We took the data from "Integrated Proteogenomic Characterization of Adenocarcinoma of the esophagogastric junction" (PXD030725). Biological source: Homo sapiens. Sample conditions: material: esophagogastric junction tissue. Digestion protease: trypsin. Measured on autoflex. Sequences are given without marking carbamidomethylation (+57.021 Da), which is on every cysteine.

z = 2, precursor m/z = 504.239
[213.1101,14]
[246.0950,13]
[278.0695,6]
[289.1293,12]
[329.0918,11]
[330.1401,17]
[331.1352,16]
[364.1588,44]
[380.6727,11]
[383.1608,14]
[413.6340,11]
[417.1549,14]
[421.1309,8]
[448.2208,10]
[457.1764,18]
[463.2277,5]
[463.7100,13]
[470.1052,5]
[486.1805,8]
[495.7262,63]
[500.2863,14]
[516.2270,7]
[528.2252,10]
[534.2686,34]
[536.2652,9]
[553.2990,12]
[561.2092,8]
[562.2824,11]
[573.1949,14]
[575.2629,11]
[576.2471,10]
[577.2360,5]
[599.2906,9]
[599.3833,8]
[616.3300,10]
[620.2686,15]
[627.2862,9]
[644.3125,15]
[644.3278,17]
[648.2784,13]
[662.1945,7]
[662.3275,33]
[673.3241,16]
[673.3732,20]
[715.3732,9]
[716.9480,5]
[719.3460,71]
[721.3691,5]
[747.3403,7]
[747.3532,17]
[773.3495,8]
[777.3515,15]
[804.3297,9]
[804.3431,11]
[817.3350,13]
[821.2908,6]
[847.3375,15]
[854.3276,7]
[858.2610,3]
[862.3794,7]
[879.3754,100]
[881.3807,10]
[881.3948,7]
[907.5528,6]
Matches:
  KCGQAVCGK, 0.99
Formula: C39H70N14O13S2; Explained intensity: 46%; Cleavages seen: 7 of 8; From protein: WD repeat and FYVE domain-containing protein 1 (WDFY1, Q8IWB7); Observed mass: 1006.463 Da
Peaks accounted for:
879.38,y8
719.35,y7
495.73,precursor-NH3²⁺
364.16,y3
534.27,y5
662.33,y6
457.18,b4-NH3
644.31,b6
417.15,internal CGQA
289.13,b2
804.34,b7
528.23,b5-NH3
627.29,b6-NH3
463.23,y4